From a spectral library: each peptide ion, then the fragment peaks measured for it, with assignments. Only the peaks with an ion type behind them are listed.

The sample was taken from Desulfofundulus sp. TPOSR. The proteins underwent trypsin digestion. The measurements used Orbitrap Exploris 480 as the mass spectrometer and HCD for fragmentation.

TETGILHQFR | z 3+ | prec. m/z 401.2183
<pre>
102.056 <28> <immonium E>
110.072 <24> <immonium H>
112.087 <16> <immonium R-NH3>
175.120 <100> <y1>
203.103 <48> <a2>
231.099 <17> <b2>
294.159 <15> <y4(2+)>
322.190 <14> <y2>
350.702 <28> <y5(2+)>
435.754 <28> <y7(2+)>
450.248 <33> <y3>
477.272 <12> <y8-H2O(2+)>
486.276 <36> <y8(2+)>
587.301 <63> <y4>
700.391 <65> <y5>
</pre>
Reliability: 99%

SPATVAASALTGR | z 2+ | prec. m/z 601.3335
<pre>
157.098 <22> <a2>
169.098 <6> <internal-PA>
173.130 <3> <internal-TV-CO>
175.120 <10> <y1>
185.092 <25> <b2>
201.124 <6> <internal-TV>
232.142 <4> <y2>
238.119 <5> <b3-H2O>
252.135 <9> <internal-PAT-H2O>
256.131 <21> <b3>
270.147 <7> <internal-PAT>
329.184 <5> <a4>
333.189 <4> <y3>
339.168 <24> <b4-H2O>
357.179 <19> <b4>
428.252 <6> <a5>
438.236 <16> <b5-H2O>
446.275 <4> <y4>
456.243 <4> <b5>
509.275 <6> <b6-H2O>
517.309 <8> <y5>
527.288 <5> <b6>
548.813 <5> <y12-H2O(2+)>
592.330 <5> <parent-H2O(2+)>
604.344 <26> <y6>
675.382 <42> <y7>
746.419 <100> <y8>
845.489 <43> <y9>
946.536 <33> <y10>
1017.574 <23> <y11>
</pre>
Reliability: 99%

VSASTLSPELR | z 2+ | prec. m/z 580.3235
<pre>
159.114 <42> <a2>
169.098 <29> <b2-H2O>
175.119 <81> <y1>
187.109 <40> <b2>
240.136 <49> <b3-H2O>
288.203 <37> <y2>
345.175 <15> <b4>
514.301 <49> <y4>
601.333 <100> <y5>
714.421 <83> <y6>
815.473 <69> <y7>
902.501 <88> <y8>
973.535 <78> <y9>
</pre>
Reliability: 99%

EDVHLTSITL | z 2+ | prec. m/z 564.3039
<pre>
102.056 <6> <a1>
110.072 <21> <immonium H>
132.102 <70> <y1>
215.140 <24> <y2-H2O>
233.151 <100> <y2>
339.169 <12> <b6-H2O(2+)>
453.214 <7> <a4>
463.199 <8> <b4-H2O>
481.205 <38> <b4>
489.753 <12> <b9-H2O(2+)>
498.756 <6> <b9(2+)>
534.312 <7> <y5>
576.281 <9> <b5-H2O>
594.291 <50> <b5>
677.327 <15> <b6-H2O>
695.338 <33> <b6>
764.359 <65> <b7-H2O>
782.368 <44> <b7>
877.445 <52> <b8-H2O>
895.459 <13> <b8>
978.499 <19> <b9-H2O>
996.500 <7> <b9>
</pre>
Reliability: 99%